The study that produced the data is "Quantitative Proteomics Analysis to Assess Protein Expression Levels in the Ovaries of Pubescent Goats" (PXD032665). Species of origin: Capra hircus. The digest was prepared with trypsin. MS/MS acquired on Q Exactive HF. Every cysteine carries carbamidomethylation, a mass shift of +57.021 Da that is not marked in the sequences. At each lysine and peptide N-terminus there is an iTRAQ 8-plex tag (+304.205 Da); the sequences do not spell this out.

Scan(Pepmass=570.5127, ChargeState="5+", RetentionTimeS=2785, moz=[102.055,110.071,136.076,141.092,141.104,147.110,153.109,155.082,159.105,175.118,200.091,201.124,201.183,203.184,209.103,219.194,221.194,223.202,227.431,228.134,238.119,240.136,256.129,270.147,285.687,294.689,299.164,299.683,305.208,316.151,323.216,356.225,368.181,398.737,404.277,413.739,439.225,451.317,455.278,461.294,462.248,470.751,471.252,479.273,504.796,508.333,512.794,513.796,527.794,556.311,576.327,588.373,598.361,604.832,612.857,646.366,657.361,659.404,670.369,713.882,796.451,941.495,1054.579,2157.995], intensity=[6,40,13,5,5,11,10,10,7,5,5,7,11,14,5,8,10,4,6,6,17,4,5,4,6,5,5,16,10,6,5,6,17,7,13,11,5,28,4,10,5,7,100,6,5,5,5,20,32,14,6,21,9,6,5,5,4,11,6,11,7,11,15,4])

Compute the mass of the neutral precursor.
The m/z less the proton mass (1.00728), all multiplied by 5, is 2847.527 Da.

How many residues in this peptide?
Its length is 21 residues.

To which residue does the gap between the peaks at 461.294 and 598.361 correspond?
The separation is 137.067, consistent with histidine (H) at residue mass 137.059.

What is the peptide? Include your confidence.
VGHLDDLPGTLSDLSDLHAHK (99%)

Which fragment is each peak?
immonium H at 110.071, internal-PG at 155.082, internal-LS at 201.124, internal-HA at 209.103, internal-PGT-18 at 238.119, internal-PGT at 256.129, y2^2 at 294.689, b3^2 at 299.683, internal-LSD at 316.151, b4^2 at 356.225, y4^2 at 398.737, b1 at 404.277, b5^2 at 413.739, y1 at 451.317, y5^2 at 455.278, b2 at 461.294, b6-18^2 at 462.248, b6^2 at 471.252, y6^2 at 512.794, b7^2 at 527.794, y7^2 at 556.311, b8^2 at 576.327, y2 at 588.373, b3 at 598.361, b9^2 at 604.832, y8^2 at 612.857, y3 at 659.404, y9^2 at 670.369, y10^2 at 713.882, b6 at 941.495, b7 at 1054.579

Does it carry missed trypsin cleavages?
Zero missed sites.

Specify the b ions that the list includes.
b1, b2, b3, b4, b5, b6, b7, b8 and b9.

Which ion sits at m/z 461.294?
m/z: 461.294 | Ion: b2 | Description: the first 2 residues (VG), charge 1+

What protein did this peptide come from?
Hemoglobin subunit alpha-1 (HBA1, P0CH25), residues 71 to 91 (not unique: other genes encoding it, 5).